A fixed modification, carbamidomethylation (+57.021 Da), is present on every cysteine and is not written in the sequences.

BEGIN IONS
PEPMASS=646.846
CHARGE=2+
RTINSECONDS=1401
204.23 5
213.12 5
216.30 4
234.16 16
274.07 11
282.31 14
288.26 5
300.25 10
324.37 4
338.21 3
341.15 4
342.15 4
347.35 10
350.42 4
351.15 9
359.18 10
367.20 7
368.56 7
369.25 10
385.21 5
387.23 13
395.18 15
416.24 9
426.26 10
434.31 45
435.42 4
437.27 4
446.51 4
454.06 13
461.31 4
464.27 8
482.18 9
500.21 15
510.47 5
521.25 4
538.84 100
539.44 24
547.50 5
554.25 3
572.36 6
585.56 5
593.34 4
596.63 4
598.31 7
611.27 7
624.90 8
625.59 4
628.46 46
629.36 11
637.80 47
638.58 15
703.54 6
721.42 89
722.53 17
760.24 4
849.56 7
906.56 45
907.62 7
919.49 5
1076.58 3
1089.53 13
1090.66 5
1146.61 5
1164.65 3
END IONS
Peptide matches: {"TDGLGKPYSGIGK": "high"}
Modifications: none | Calculated monoisotopic mass: 1291.6772 Da | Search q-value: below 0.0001 | Order not fixed by the main ion series: T1-D2, P7-Y8, G10-I11
Assignments:
204.23,y2
461.31,y5
721.42,y7
849.56,y8
906.56,y9
454.06,y9²⁺
510.47,y10²⁺
1076.58,y11
538.84,y11²⁺
274.07,b3
387.23,b4
572.36,b6
919.49,b9
1089.53,b11
1146.61,b12
300.25,y3-NH3
369.25,b4-H2O
426.26,b5-H2O
554.25,b6-H2O
359.18,a4
416.24,a5
637.80,p-H2O²⁺
722.53,y7+i
907.62,y9+i
1090.66,b11+i

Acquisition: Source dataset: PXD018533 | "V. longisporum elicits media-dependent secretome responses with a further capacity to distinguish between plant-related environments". The specimen is from Verticillium longisporum. The sample: strain: Vl43; material: culture supernatant (exoproteome); medium: simulated xylem medium; time: 4 days in test medium after 4 days pre-culture. Digestion enzyme: trypsin. MS2 spectra: CID, acquired on LTQ Orbitrap Velos. Expect fragment mass errors of up to 0.5 m/z.